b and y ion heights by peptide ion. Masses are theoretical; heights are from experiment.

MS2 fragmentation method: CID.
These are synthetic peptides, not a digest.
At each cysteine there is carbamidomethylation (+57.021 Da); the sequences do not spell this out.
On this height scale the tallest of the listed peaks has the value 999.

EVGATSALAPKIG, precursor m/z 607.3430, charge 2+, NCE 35
189.123 | 20 "y2"
229.118 | 30 "b2"
317.218 | 40 "y3"
357.177 | 30 "b4"
414.271 | 999 "y4"
429.258 | 10 "y9^2+"
458.225 | 60 "b5"
464.777 | 30 "y10^2+"
485.308 | 529 "y5"
493.287 | 50 "y11^2+"
513.285 | 190 "b11^2+"
542.822 | 50 "y12^2+"
545.257 | 50 "b6"
569.827 | 619 "b12^2+"
598.392 | 450 "y6"
616.294 | 20 "b7"
669.429 | 90 "y7"
729.378 | 160 "b8"
756.461 | 150 "y8"
800.415 | 350 "b9"
857.509 | 160 "y9"
897.468 | 20 "b10"
928.546 | 30 "y10"
985.568 | 150 "y11"
1025.563 | 80 "b11"

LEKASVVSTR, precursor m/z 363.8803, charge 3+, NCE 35
175.119 | 641 "y1"
182.103 | 94 "y3^2+"
231.637 | 716 "y4^2+"
243.134 | 170 "b2"
265.153 | 38 "b5^2+"
276.167 | 396 "y2"
281.171 | 57 "y5^2+"
314.687 | 377 "b6^2+"
324.687 | 75 "y6^2+"
363.199 | 19 "y3"
371.229 | 38 "b3"
407.737 | 75 "b8^2+"
424.253 | 528 "y8^2+"
442.266 | 226 "b4"
458.261 | 94 "b9^2+"
462.267 | 999 "y4"
488.775 | 358 "y9^2+"
529.298 | 75 "b5"
628.366 | 792 "b6"
727.435 | 57 "b7"

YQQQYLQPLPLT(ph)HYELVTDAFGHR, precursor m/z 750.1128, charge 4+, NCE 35
234.782 | 10 "y6^3+"
258.638 | 30 "y4^2+"
268.465 | 20 "y7^3+"
292.129 | 140 "b2"
294.156 | 30 "y5^2+"
312.178 | 20 "y2"
339.182 | 30 "y9^3+"
369.199 | 60 "y3"
382.196 | 20 "y10^3+"
402.193 | 80 "y7^2+"
420.188 | 70 "b3"
436.551 | 20 "y11^3+"
451.728 | 30 "y8^2+"
482.237 | 20 "y12^3+"
508.270 | 30 "y9^2+"
516.268 | 170 "y4"
542.575 | 20 "y13^3+"
548.246 | 90 "b4"
572.791 | 40 "y10^2+"
580.270 | 50 "y14^3+"
587.305 | 90 "y5"
612.621 | 280 "y15^3+"
650.315 | 120 "y16^3+"
654.323 | 50 "y11^2+"
682.666 | 200 "y17^3+"
702.332 | 160 "y6"
711.310 | 370 "b5"
722.852 | 390 "y12^2+"
725.353 | 210 "y18^3+"
763.047 | 40 "y19^3+"
803.379 | 130 "y7"
813.359 | 10 "y13^2+"
817.402 | 210 "y20^3+"
824.394 | 120 "b6"
845.903 | 40 "b13^2+"
860.088 | 100 "y21^3+"
869.901 | 200 "y14^2+"
902.448 | 130 "y8"
918.427 | 999 "y15^2+"
927.435 | 20 "b14^2+"
941.777 | 80 "b23^3+"
945.460 | 60 "y23^3+"
952.452 | 240 "b7"
974.969 | 350 "y16^2+"
991.956 | 30 "b15^2+"
1015.532 | 70 "y9"
1023.496 | 539 "y17^2+"
1048.498 | 30 "b16^2+"
1049.505 | 100 "b8"
1087.525 | 20 "y18^2+"
1098.032 | 30 "b17^2+"
1144.067 | 30 "y19^2+"
1144.575 | 50 "y10"
1162.589 | 30 "b9"
1206.070 | 20 "b19^2+"
1225.599 | 20 "y20^2+"
1289.628 | 20 "y21^2+"
1353.657 | 20 "y22^2+"

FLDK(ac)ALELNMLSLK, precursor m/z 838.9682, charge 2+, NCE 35
260.197 | 70 "y2"
261.160 | 20 "b2"
347.229 | 370 "y3"
376.187 | 40 "b3"
409.744 | 30 "y7^2+"
430.232 | 30 "b7^2+"
460.313 | 230 "y4"
474.265 | 60 "y8^2+"
530.807 | 130 "y9^2+"
543.795 | 30 "b9^2+"
546.292 | 340 "b4"
566.326 | 20 "y10^2+"
591.353 | 180 "y5"
617.329 | 390 "b5"
651.378 | 90 "y11^2+"
665.857 | 130 "b11^2+"
705.396 | 569 "y6"
708.892 | 210 "y12^2+"
709.373 | 90 "b12^2+"
730.413 | 679 "b6"
765.915 | 90 "b13^2+"
818.480 | 959 "y7"
859.456 | 320 "b7"
947.523 | 999 "y8"
972.540 | 410 "b8"
1060.607 | 969 "y9"
1086.583 | 150 "b9"
1131.644 | 879 "y10"
1217.623 | 340 "b10"
1301.750 | 70 "y11"
1330.708 | 340 "b11"
1416.777 | 210 "y12"
1417.740 | 180 "b12"
1529.861 | 90 "y13"
1530.824 | 130 "b13"

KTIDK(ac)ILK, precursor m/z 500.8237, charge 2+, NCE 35
147.113 | 50 "y1"
230.150 | 20 "b2"
260.197 | 330 "y2"
371.229 | 10 "b6^2+"
373.281 | 30 "y3"
386.252 | 20 "y6^2+"
458.261 | 490 "b4"
543.386 | 629 "y4"
628.366 | 20 "b5"
658.413 | 160 "y5"
741.451 | 659 "b6"
771.497 | 370 "y6"
854.535 | 490 "b7"
872.545 | 999 "y7"